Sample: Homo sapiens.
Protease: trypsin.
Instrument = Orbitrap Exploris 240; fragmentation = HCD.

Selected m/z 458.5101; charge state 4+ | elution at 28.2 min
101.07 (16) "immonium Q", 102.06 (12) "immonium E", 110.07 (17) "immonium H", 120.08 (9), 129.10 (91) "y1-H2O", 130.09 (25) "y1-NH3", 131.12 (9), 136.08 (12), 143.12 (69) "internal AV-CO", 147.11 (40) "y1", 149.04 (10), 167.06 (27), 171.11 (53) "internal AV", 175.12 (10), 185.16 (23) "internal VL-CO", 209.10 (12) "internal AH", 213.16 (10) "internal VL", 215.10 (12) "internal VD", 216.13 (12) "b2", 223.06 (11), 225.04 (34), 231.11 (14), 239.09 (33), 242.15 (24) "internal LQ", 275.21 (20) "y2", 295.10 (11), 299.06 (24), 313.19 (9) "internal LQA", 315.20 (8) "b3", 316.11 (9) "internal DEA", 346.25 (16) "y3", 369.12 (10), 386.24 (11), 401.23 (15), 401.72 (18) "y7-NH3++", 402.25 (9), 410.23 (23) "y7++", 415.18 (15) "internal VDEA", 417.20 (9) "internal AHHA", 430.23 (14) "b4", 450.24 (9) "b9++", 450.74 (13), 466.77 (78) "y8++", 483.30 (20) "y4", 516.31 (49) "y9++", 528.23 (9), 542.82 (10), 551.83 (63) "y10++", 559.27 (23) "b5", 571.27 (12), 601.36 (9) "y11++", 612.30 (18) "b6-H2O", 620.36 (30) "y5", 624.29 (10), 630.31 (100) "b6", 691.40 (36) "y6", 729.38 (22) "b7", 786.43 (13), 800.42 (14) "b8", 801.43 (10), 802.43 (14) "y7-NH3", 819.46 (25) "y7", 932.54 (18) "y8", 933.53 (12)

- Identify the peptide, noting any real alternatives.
  SKVDEAVAVLQAHHAKK (high)

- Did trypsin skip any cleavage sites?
  The sequence shows 2: after K2 and K16.

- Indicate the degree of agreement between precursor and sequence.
  Error +0.1 ppm vs. calculated m/z 458.5101.